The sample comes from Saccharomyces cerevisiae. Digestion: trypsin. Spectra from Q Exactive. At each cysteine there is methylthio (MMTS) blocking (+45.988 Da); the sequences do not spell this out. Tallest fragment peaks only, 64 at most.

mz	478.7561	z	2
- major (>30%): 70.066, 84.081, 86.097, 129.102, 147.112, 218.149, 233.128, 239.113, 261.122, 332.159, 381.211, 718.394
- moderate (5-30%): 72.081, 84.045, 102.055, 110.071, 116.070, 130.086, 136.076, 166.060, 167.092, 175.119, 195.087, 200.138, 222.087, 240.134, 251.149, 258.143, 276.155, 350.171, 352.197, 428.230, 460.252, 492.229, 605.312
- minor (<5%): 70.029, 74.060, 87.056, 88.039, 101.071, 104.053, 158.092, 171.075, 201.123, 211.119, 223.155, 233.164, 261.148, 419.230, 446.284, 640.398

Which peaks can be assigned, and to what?
y1 +K 147.11
y2 +E 276.16
y4 +SE 492.23
y5 +L 605.31
y6 +I 718.39
y7(2+) +H 428.23
b2 +TH 239.11
b3 +I 352.20
y1-H2O 129.10
y1-NH3 130.09
y2-H2O 258.14
y7-H2O(2+) 419.23
a1 74.06
a2 211.12
immonium E-H2O 84.05
immonium K-NH3 84.08
immonium L/I 86.10
immonium E 102.06
immonium H 110.07

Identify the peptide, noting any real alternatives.
1) THILSEEK	0.99

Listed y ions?
y1, y2, y4, y5, y6 and y7.